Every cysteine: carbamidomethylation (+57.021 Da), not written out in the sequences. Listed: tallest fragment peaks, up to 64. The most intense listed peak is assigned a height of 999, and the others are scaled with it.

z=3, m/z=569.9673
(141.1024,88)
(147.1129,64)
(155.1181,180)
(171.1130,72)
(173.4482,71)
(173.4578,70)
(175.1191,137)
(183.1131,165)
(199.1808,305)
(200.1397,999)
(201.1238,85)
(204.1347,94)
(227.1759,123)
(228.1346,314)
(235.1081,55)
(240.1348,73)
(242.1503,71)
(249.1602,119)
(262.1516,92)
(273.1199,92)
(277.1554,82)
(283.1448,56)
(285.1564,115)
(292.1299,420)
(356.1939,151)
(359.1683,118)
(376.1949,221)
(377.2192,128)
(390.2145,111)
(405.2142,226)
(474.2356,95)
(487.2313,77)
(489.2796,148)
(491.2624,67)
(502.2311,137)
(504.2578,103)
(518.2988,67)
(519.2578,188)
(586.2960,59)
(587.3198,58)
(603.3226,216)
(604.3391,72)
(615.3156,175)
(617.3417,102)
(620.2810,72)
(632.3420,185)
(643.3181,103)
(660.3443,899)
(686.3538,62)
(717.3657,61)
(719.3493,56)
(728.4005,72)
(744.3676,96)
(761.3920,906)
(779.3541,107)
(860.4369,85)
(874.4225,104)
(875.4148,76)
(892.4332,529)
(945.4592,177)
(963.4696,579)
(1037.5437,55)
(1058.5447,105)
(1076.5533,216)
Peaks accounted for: 200.1397 -> a2; 761.3920 -> y7; 660.3443 -> y6; 963.4696 -> y9; 892.4332 -> y8; 292.1299 -> internal GAY; 228.1346 -> b2; 199.1808 -> internal II-CO; 405.2142 -> internal IGAY; 376.1949 -> y3; 603.3226 -> y5; 1076.5533 -> y10; 519.2578 -> b5; 632.3420 -> b6; 945.4592 -> y9-H2O; 615.3156 -> b6-NH3; 356.1939 -> b4; 489.2796 -> y4; 175.1191 -> y1; 502.2311 -> b5-NH3; 227.1759 -> internal II; 249.1602 -> internal YI-CO; 359.1683 -> y3-NH3; 285.1564 -> b3; 1058.5447 -> y10-H2O; 874.4225 -> y8-H2O; 643.3181 -> y6-NH3; 744.3676 -> y7-NH3; 262.1516 -> y2; 273.1199 -> internal TGN; 277.1554 -> internal YI; 875.4148 -> y8-NH3; 171.1130 -> internal IG; 728.4005 -> b7-NH3; 242.1503 -> internal IGA; 491.2624 -> a5; 586.2960 -> y5-NH3; 235.1081 -> internal AY
Putative peptide: NIGAYIIAMTGNINSR
Reliability: almost certain
Alternative assignments: nothing close
PTMs: none
Elemental formula: C73H122N22O23S
Error: +1.6 ppm
Bond coverage: 14 of 15
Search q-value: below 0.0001
Measured neutral mass: 1706.880 Da
Order not fixed by the main ion series: N1-I2

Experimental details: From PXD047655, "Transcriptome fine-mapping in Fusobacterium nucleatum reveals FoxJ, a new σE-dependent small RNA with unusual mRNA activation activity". Sample from Fusobacterium nucleatum subsp. nucleatum ATCC 23726. Recorded for this sample: strain: ATCC 23726; material: cells; genome: NZ_CP028109.1. The proteins underwent trypsin digestion. Precursors were fragmented using HCD; instrument: Orbitrap Fusion.